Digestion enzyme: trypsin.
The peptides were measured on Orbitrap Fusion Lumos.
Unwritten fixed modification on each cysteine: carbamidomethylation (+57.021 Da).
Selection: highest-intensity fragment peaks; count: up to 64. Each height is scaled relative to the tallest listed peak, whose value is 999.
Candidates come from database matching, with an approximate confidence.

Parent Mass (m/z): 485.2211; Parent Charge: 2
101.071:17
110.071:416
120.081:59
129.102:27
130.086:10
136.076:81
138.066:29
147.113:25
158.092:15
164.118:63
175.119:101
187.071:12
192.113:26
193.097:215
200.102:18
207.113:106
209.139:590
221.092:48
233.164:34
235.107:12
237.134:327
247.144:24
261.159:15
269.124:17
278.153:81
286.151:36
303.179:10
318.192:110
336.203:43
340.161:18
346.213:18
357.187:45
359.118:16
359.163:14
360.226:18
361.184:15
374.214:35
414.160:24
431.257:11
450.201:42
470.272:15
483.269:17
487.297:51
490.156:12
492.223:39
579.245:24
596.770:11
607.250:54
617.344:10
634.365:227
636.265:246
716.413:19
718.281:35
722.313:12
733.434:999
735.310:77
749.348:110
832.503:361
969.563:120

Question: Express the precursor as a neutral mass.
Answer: It comes to 968.428 Da, via (m/z − 1.00728) × 2.

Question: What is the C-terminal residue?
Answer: Lysine [K].

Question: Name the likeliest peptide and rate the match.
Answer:
1) GYIGEGDMK	confident, 99%

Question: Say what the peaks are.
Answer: 147.11 = y1, 278.15 = y2, 450.20 = y4, 579.25 = y5, 636.27 = y6, 749.35 = y7, 221.09 = b2, 129.10 = y1-H2O, 130.09 = y1-NH3, 193.10 = a2, 136.08 = Y immonium